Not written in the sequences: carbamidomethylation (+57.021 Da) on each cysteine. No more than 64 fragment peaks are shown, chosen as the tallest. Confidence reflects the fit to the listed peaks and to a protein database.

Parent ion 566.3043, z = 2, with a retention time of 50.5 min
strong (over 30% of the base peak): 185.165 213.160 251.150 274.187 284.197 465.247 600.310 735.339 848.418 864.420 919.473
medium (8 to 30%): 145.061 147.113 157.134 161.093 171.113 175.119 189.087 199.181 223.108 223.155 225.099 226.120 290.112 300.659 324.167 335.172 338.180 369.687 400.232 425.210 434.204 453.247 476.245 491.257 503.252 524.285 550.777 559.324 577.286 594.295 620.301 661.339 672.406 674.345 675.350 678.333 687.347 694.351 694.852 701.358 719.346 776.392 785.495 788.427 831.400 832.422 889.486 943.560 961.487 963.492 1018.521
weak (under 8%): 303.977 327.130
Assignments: y7 (848.418), b3 (284.197), y9 (1018.521), y1 (175.119), y5 (620.301), b2 (171.113), y8 (961.487), y4 (491.257)
Suggested sequence: LGLLDEQTSR
Match probability: 99%
Mods: none; Molecular formula: C47H82N14O18; Monoisotopic mass: 1130.5932 Da; Cleavages seen: 6 of 9; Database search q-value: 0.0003; Protein: Epiplakin 1 (EPPK1, A0A3Q1LMV9); Order not fixed by the main ion series: L4-D5, Q7-S9
Probably co-isolated: GSYSLSHVYTPNDVR [z=3] - b2 (145.061), y2 (274.187), y5 (600.310), y6 (701.358), b8 (831.400), y7 (864.420), y8 (963.492)

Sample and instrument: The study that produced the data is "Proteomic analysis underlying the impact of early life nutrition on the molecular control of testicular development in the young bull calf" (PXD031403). Sample origin: Bos taurus. Recorded for this sample: material: testes parenchyma. The proteins had been digested by trypsin. The peptide ions were fragmented by HCD; the mass spectrometer was Q Exactive.